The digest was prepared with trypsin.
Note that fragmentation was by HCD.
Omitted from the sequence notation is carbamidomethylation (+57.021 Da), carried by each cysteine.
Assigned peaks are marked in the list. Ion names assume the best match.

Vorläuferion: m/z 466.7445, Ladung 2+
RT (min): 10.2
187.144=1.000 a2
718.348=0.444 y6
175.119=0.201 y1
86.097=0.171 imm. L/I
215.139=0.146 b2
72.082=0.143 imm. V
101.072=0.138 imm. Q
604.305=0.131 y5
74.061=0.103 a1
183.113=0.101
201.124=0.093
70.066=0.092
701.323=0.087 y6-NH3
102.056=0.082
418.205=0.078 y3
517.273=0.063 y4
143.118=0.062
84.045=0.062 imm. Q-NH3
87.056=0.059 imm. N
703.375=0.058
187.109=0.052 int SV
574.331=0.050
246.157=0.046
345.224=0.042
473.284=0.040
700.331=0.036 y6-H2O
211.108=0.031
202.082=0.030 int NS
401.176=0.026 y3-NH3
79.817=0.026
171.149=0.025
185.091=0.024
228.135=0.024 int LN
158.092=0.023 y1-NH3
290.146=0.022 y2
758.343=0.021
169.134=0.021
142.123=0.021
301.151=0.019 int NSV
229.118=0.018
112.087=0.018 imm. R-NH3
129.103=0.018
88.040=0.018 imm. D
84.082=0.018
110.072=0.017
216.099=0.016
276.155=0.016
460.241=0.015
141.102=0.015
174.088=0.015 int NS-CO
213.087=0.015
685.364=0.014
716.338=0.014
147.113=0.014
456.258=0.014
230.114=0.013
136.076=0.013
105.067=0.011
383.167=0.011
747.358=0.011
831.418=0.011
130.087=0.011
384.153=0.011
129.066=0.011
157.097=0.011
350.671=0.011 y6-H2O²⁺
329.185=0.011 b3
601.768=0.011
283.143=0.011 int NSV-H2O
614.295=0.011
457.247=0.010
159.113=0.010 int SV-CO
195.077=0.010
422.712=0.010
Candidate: TLNSVQDR
Est. probability: 0.99
Modified residues: none | Elemental formula: C37H65N13O15 | Theoretical neutral mass: 931.4723 Da | Mass error: +2.3 ppm | Matched intensity: 72% | Cleavages seen: 6 of 7 | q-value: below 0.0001